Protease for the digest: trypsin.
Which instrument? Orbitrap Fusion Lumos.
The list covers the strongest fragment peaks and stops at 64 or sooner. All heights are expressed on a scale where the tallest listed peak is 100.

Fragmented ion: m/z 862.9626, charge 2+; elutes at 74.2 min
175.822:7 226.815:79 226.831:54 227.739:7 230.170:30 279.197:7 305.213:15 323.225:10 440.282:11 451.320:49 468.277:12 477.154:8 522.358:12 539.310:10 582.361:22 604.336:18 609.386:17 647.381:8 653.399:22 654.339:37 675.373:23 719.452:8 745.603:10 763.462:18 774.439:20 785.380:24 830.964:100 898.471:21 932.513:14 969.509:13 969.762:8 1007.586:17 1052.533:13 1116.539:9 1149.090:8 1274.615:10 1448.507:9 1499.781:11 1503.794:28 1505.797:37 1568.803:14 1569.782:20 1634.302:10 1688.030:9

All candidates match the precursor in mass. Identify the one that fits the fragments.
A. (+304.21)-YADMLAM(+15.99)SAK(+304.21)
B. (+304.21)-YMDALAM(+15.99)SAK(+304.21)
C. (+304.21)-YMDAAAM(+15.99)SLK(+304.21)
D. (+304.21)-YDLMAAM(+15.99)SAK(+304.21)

Which one? A, (+304.21)-YADMLAM(+15.99)SAK(+304.21). b and y ions matched: 11 for A, 9 for B, 4 for C and 8 for D.

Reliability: confident, 99%
Annotated peaks:
- 305.213: tag ion
- 440.282: a1
- 451.320: y1
- 468.277: b1
- 522.358: y2
- 539.310: b2
- 609.386: y3
- 654.339: b3
- 763.462: y5-64
- 785.380: b4
- 830.964: parent-64(2+)
- 898.471: b5
- 969.509: b6
- 1007.586: y7-64
- 1052.533: b7-64
- 1116.539: b7
- 1274.615: b9